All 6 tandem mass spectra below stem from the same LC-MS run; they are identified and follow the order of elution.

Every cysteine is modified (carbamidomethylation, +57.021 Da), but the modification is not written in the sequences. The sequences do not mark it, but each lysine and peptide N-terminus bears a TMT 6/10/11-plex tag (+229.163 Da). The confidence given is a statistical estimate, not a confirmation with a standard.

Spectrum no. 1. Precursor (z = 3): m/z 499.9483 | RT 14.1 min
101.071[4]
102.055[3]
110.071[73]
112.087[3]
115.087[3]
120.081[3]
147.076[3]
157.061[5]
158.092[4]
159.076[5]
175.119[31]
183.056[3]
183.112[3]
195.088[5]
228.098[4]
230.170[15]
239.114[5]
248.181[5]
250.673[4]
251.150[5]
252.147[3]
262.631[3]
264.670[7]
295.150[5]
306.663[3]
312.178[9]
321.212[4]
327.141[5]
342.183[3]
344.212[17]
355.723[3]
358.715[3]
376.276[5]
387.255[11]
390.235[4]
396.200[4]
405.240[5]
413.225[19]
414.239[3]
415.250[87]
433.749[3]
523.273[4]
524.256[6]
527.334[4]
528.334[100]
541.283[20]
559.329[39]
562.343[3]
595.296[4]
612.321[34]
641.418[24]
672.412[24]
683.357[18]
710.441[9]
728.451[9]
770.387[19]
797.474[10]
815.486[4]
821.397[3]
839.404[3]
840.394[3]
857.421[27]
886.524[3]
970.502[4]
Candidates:
* NALLSSAAQTHR (near certain)
Protein match: GEM interacting protein (GMIP, A0A3Q2U6L6)
Residues the ladder does not order: none
Fragment annotation:
101.07: Q immonium
110.07: H immonium
112.09: R-NH3 immonium
158.09: y1-NH3
159.08: int SA
175.12: y1
230.17: intact tag
239.11: int TH
262.63: y4-NH3^2+
295.15: y2-NH3
306.66: y5^2+
312.18: y2
342.18: y6^2+
344.21: b1
387.26: a2
396.20: y3-NH3
413.23: y3
415.25: b2
523.27: y4-H2O
524.26: y4-NH3
528.33: b3
541.28: y4
595.30: y5-NH3
612.32: y5
641.42: b4
683.36: y6
710.44: b5-H2O
728.45: b5
770.39: y7
797.47: b6-H2O
815.49: b6
839.40: y8-H2O
840.39: y8-NH3
857.42: y8
886.52: b7
970.50: y9

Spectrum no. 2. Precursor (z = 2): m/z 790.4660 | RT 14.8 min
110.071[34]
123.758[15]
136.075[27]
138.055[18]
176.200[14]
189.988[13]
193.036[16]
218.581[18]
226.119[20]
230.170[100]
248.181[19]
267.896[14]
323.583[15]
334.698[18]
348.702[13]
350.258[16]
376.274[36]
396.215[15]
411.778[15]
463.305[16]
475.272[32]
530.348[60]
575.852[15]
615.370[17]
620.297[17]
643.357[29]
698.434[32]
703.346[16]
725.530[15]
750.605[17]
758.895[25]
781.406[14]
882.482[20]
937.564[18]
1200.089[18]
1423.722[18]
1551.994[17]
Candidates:
* GSTPAPAAPAPGK (very likely)
Protein match: Probable JmjC domain-containing histone demethylation protein 2C (JMJD1C, A0A8V0Y632)
Residues the ladder does not order: G1-T3, P4-A5, P6-A8, P9-A10, P11-G12
Fragment annotation:
226.12: int APG
230.17: intact tag
376.27: y1
475.27: b3
530.35: y3
643.36: b5
698.43: y5
882.48: b8
937.56: y8

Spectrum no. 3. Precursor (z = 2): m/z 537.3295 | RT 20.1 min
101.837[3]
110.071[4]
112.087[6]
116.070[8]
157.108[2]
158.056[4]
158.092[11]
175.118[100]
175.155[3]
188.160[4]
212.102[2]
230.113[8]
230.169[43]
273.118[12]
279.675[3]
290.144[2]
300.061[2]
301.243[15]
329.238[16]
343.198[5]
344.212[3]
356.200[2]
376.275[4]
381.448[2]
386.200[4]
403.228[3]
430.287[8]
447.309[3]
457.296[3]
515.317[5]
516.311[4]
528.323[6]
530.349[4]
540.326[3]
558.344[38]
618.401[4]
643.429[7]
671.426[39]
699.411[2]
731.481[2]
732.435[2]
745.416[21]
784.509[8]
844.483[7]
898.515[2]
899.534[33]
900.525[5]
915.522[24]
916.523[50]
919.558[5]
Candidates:
* VTQLIDR (near certain)
Protein match: Desmoplakin (DSP, A0A8V0Y884)
Residues the ladder does not order: none
Fragment annotation:
112.09: R-NH3 immonium
157.11: y1-H2O
158.09: y1-NH3
175.12: y1
212.10: int TQ-H2O
230.11: int TQ
230.17: intact tag
273.12: y2-NH3
290.14: y2
301.24: a1
329.24: b1
343.20: int TQL
386.20: y3-NH3
403.23: y3
430.29: b2
516.31: y4
528.32: parent-H2O^2+
530.35: a3
540.33: b3-H2O
558.34: b3
643.43: a4
671.43: b4
745.42: y6
784.51: b5
899.53: b6

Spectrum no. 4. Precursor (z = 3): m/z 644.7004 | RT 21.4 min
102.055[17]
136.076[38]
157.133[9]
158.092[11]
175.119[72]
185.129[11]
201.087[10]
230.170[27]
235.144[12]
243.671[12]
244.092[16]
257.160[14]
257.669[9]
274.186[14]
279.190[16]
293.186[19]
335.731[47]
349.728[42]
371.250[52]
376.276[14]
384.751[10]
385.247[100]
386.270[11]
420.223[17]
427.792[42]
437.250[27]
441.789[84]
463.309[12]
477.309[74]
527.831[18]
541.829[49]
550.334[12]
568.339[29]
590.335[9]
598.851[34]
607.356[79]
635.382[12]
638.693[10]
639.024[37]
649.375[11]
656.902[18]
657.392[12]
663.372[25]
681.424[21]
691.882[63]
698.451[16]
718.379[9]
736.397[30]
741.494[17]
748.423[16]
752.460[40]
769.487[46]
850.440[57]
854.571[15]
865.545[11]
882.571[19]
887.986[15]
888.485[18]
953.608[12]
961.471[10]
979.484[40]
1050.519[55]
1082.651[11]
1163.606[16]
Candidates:
* RQALALAENEGIYVR (near certain)
Protein match: Major vault protein (MVP, Q5ZMI4)
Residues the ladder does not order: none
Fragment annotation:
102.06: E immonium
136.08: Y immonium
157.13: int AL-CO
158.09: y1-NH3
175.12: y1
185.13: int AL
201.09: int AE
230.17: intact tag
244.09: int EN
257.16: y2-NH3
257.67: b2^2+
274.19: y2
293.19: b3^2+
349.73: b4^2+
385.25: b5^2+
386.27: b1
420.22: y3-NH3
437.25: y3
441.79: b6^2+
477.31: b7^2+
541.83: b8^2+
550.33: y4
568.34: b3-NH3
590.34: y5-NH3
598.85: b9^2+
607.36: y5
638.69: parent-H2O^3+
639.02: parent-NH3^3+
663.37: b10^2+
681.42: b4-NH3
691.88: b11^2+
698.45: b4
736.40: y6
741.49: a5
748.42: b12^2+
752.46: b5-NH3
769.49: b5
850.44: y7
854.57: a6
865.55: b6-NH3
882.57: b6
953.61: b7
961.47: y8-H2O
979.48: y8
1050.52: y9
1082.65: b8
1163.61: y10

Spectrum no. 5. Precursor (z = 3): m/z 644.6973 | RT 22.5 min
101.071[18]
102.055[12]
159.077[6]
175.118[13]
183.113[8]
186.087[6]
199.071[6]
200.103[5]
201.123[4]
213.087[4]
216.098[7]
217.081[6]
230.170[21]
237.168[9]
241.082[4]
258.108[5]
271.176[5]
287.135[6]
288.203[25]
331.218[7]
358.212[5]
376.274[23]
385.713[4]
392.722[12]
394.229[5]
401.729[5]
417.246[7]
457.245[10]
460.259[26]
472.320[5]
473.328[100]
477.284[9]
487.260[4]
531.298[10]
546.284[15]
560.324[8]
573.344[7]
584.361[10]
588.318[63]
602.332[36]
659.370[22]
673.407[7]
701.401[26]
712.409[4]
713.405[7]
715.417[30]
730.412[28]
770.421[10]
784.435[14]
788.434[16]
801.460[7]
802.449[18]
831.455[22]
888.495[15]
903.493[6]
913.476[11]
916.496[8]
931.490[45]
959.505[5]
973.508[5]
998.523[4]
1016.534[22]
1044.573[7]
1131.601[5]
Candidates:
* TEAALSEISAQEPK (near certain)
Residues the ladder does not order: A10-E12
Fragment annotation:
101.07: Q immonium
102.06: E immonium
159.08: int SA
183.11: int LS-H2O
199.07: int SE-H2O
200.10: int AQ
201.12: int LS
217.08: int SE
230.17: intact tag
237.17: y2^2+
258.11: int QE
287.14: int SAQ
331.22: b1
376.27: y1
392.72: y5-NH3^2+
460.26: b2
473.33: y2
531.30: b3
584.36: y3-H2O
602.33: b4
713.41: y4-NH3
715.42: b5
784.44: b6-H2O
801.46: y5
802.45: b6
888.50: y6
903.49: a7
913.48: b7-H2O
931.49: b7
1044.57: b8
1131.60: b9

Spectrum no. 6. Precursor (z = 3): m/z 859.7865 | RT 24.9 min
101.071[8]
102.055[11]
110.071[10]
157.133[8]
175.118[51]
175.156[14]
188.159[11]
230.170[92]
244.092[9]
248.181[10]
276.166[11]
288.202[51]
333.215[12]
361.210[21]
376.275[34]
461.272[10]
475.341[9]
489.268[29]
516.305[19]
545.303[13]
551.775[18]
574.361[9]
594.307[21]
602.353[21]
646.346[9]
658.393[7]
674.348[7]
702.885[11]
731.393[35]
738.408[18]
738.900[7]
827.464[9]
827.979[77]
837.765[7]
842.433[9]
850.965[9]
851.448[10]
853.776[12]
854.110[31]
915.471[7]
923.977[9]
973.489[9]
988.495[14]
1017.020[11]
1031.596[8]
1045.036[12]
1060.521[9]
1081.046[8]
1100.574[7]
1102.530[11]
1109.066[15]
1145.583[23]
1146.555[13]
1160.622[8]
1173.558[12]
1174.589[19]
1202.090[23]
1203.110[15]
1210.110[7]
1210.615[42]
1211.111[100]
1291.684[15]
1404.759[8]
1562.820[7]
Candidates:
* MQLEQNEALMEKEQELR (near certain)
Protein match: Ribosome binding protein 1 (RRBP1, A0A8V0Z8S8)
Residues the ladder does not order: Q5-N6, M10-E11
Fragment annotation:
101.07: Q immonium
102.06: E immonium
175.12: y1
230.17: intact tag
244.09: int NE
288.20: y2
333.22: a1
361.21: b1
461.27: a2
489.27: b2
516.31: y6^2+
545.30: y4
574.36: a3
602.35: b3
646.35: y8^2+
674.35: y5
702.89: y9^2+
731.39: b4
738.41: y10^2+
842.43: b5-NH3
851.45: y12-NH3^2+
853.78: parent-H2O^3+
854.11: parent-NH3^3+
915.47: y13-NH3^2+
923.98: y13^2+
973.49: b6
988.50: y14^2+
1017.02: b13^2+
1031.60: y6
1045.04: y15^2+
1081.05: b14^2+
1100.57: y16-NH3^2+
1102.53: b7
1109.07: y16^2+
1145.58: b15^2+
1173.56: b8
1291.68: y8
1404.76: y9

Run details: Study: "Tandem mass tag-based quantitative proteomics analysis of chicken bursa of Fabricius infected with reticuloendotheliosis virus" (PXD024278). Taxonomy: Gallus gallus. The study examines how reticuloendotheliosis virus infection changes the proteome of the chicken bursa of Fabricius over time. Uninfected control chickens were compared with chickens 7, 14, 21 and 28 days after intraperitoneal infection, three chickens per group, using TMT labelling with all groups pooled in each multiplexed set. Sample conditions: strain: specific-pathogen-free chicken; material: bursa of Fabricius; fraction: 5. The sample was digested using trypsin. The mass spectrometer used was Q Exactive Plus, with HCD as the fragmentation method.